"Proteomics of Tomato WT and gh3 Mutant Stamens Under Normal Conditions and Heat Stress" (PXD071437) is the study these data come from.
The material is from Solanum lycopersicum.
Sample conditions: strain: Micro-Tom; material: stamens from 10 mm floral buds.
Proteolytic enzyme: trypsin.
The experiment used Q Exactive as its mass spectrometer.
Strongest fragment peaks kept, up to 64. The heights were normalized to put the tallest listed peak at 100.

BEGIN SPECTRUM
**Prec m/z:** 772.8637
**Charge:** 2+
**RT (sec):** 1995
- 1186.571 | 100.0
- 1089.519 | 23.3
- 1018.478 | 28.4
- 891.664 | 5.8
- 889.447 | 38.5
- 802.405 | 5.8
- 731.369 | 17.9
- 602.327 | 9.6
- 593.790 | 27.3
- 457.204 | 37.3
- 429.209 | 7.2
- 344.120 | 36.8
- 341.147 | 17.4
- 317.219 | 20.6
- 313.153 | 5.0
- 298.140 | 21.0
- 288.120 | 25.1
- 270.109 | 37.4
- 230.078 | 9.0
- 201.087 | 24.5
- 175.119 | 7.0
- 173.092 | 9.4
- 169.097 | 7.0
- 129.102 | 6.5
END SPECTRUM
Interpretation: AESAPAESAEAVQER (99%)
Modified residues: none
Molecular formula: C62H101N19O27
Precursor error: +0.9 ppm
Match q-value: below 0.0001
Protein match: BAT2 N-terminal domain-containing protein (A0A3Q7FRK8)
Protein positions: 1457-1471
Precursor neutral mass: 1543.713 Da
Residues whose order the peaks leave open: A1-E2, A11-E14
Identified fragments:
y11	1186.57
y8	889.45
b3-H2O	270.11
y9	1018.48
y11^2	593.79
b3	288.12
b2	201.09
y10	1089.52
int. PAE	298.14
y6	731.37
b4-H2O	341.15
y5	602.33
a2	173.09
int. AP	169.10
y1	175.12
y7	802.41